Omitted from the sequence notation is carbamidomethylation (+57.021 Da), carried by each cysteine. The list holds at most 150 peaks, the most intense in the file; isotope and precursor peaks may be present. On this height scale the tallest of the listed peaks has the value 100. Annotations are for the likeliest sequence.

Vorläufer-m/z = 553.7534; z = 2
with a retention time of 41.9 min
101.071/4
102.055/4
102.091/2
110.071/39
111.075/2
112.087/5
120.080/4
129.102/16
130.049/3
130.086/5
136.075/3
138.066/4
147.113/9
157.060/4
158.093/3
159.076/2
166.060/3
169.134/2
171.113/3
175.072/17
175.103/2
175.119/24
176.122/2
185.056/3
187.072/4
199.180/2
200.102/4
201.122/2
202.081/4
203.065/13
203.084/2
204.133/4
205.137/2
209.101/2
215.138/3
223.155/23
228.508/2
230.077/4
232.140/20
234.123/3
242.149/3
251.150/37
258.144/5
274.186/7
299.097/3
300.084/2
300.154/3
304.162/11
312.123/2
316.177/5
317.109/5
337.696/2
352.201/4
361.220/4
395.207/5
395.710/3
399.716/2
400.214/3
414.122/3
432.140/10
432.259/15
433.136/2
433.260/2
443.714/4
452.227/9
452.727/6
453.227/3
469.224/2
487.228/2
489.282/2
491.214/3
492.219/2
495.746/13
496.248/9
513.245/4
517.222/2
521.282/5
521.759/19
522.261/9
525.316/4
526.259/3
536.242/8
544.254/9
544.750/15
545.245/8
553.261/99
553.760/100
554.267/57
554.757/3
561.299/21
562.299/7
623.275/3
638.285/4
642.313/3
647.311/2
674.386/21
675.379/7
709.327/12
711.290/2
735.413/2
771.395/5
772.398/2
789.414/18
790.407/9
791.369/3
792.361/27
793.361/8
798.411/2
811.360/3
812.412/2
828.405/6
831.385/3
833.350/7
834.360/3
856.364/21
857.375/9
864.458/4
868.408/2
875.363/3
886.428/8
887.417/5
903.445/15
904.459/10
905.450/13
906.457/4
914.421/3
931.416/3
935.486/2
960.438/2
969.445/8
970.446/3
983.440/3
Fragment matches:
110.071,H immonium
111.075,H immonium isotope
112.087,R-NH3 immonium
120.080,F immonium
158.093,y1-NH3
175.119,y1
176.122,y1 isotope
223.155,a2
232.140,y2
251.150,b2
317.109,int(GSDG)
469.224,b4
491.214,y5
492.219,y5 isotope
521.759,precursor-CH4SO++
522.261,precursor-CH4SO++ isotope
544.750,precursor-H2O++
545.245,precursor-NH3++
638.285,y6
709.327,y7
792.361,y8-CH4SO
793.361,y8-CH4SO isotope
856.364,y8
857.375,y8 isotope
875.363,b8
905.450,y9-CH4SO
906.457,y9-CH4SO isotope
969.445,y9
970.446,y9 isotope
Best candidate: HLM(+15.99)AFGSDGR (very strong, 99%)
PTMs: oxidation on M3; Theoretical neutral mass: 1105.4975 Da; Precursor error: -4.7 ppm; Matched intensity: 30%; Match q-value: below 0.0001; Measured neutral mass: 1105.492 Da; Residues whose order the peaks leave open: G6-D8

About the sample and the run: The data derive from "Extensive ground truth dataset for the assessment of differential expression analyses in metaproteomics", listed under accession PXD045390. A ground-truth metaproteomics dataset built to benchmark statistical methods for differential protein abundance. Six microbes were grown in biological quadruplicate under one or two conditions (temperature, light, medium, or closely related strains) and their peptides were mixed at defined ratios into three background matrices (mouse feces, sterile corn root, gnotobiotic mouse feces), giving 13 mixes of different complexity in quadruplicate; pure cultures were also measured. Enzymatic digestion was performed using trypsin. How were the spectra acquired? On Orbitrap Exploris 480, using HCD.